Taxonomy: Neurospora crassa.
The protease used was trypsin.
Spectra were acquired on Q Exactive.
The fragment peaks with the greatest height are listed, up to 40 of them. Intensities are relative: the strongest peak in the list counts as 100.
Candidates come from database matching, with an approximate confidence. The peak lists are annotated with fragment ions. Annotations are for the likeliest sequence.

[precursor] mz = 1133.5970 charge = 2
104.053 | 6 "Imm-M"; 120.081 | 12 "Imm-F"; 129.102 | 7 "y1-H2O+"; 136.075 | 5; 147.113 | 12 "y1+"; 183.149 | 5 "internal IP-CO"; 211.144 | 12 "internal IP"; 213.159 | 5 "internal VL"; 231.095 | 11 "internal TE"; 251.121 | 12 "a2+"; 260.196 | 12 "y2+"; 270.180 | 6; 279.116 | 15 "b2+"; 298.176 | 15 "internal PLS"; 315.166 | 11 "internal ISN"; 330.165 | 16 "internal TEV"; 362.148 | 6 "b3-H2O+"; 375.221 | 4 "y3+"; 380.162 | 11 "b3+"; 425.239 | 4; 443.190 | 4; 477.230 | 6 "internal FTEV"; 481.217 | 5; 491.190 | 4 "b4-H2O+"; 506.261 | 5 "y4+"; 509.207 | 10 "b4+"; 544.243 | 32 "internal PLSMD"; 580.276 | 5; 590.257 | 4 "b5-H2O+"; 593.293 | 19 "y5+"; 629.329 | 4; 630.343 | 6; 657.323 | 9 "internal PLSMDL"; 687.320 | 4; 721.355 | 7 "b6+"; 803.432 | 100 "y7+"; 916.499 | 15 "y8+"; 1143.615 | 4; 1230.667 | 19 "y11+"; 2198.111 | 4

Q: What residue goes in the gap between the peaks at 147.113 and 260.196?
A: A residue mass of 113.084, that of leucine or isoleucine (L/I), matches the observed gap of 113.083.

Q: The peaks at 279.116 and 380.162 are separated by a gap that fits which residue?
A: The spacing comes out at 101.046. That corresponds to threonine (T), residue mass 101.048.

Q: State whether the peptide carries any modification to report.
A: No, nothing to report.

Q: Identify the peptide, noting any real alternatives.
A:
- MFTEVLTTISNIIPLSMDLK (fairly confident, 90%)

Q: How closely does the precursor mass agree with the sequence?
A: The expected m/z is 1133.6073, making the error -9.1 ppm.

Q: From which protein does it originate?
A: Exportin-1 (NCU01820, Q7RWC2), residues 273 to 292.

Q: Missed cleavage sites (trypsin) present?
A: No site was missed.

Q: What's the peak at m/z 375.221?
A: At m/z 375.221: y3+, corresponding to the last 3 residues (DLK), charge 1+.